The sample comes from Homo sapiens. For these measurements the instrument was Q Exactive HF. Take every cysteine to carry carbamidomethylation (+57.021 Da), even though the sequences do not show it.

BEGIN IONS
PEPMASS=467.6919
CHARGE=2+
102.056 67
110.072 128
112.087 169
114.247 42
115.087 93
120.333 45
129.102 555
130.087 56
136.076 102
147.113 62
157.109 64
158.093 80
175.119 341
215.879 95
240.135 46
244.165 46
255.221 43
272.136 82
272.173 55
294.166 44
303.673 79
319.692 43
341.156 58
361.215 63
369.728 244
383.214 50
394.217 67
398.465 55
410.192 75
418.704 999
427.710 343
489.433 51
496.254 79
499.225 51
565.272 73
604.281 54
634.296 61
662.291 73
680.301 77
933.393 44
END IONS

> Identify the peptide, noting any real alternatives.
RDS(+79.97)ASYR - high

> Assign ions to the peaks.
y1 175.119 | y4 496.254 | b2 272.136 | y1-H2O 157.109 | y1-NH3 158.093 | y5-H3PO4 565.272 | y6-H3PO4 680.301 | b3-H3PO4 341.156 | b5-H3PO4 499.225 | b6-H3PO4 662.291 | p-H3PO4++ 418.704 | imm. R-NH3 112.087 | imm. Y 136.076

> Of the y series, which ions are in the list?
y1 and y4.

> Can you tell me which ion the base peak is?
That's p-H3PO4++ at m/z 418.704, in other words the whole peptide after loss of phosphoric acid.

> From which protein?
Probable ATP-dependent RNA helicase DDX17 (DDX17, Q92841), residues 597 to 603.